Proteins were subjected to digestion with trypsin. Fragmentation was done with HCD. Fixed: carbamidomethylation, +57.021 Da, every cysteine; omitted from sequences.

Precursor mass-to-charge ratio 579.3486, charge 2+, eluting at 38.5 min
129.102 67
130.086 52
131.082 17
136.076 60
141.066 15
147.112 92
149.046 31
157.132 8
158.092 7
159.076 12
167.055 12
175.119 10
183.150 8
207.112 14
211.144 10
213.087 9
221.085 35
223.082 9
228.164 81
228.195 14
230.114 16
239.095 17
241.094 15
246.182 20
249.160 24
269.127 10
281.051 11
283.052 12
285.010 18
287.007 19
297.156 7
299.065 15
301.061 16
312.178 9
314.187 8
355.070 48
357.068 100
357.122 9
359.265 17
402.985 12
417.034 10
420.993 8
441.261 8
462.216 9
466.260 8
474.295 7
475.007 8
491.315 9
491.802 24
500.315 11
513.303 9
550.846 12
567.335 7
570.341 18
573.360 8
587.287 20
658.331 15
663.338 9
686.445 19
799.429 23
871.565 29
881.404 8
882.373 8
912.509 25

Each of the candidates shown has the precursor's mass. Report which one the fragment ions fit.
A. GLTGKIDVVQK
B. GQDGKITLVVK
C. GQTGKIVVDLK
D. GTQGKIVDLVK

D

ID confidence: 99%
Peak annotations: y1-H2O 129.102, y1-NH3 130.086, a2 131.082, b2-H2O 141.066, y1 147.112, b2 159.076, y2 246.182, b3-H2O 269.127, y3 359.265, y4 474.295, y9-H2O++ 491.315, y9-NH3++ 491.802, y9++ 500.315, y10++ 550.846, p-H2O++ 570.341, y5 573.360, y6 686.445, b8 799.429, y8 871.565, b9 912.509